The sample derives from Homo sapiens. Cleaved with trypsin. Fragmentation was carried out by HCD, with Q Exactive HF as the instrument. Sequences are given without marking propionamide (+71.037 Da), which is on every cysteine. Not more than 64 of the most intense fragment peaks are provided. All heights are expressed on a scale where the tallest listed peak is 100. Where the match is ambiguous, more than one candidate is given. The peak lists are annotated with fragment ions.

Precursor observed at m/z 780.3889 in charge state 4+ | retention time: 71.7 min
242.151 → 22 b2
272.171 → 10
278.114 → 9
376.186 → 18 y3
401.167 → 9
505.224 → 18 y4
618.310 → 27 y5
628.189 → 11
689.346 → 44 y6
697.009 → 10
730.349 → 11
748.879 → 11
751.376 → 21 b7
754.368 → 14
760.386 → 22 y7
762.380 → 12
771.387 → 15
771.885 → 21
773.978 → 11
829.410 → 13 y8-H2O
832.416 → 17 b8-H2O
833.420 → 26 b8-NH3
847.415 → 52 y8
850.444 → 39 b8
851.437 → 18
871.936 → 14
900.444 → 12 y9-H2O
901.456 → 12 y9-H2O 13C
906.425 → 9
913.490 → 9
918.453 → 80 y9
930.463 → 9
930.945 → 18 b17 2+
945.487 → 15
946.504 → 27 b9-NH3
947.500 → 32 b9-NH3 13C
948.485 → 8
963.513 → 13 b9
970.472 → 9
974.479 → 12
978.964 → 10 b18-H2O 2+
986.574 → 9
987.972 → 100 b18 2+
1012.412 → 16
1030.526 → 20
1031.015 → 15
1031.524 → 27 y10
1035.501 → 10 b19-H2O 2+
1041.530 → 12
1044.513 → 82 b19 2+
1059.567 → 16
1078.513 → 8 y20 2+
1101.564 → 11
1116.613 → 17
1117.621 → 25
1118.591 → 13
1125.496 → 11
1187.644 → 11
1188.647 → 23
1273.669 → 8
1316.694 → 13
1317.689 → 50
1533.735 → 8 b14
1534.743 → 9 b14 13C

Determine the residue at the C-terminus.
Lysine, written K.

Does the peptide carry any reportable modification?
None.

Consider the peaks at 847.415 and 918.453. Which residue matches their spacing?
It works out to 71.038, which fits alanine (A) (residue mass 71.037).

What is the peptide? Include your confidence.
* LQGHTDVVISTACHPTENIIASAALENDK (prob. 90%)

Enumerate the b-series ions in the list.
b2, b7, b8, b9, b14, b17, b18 and b19.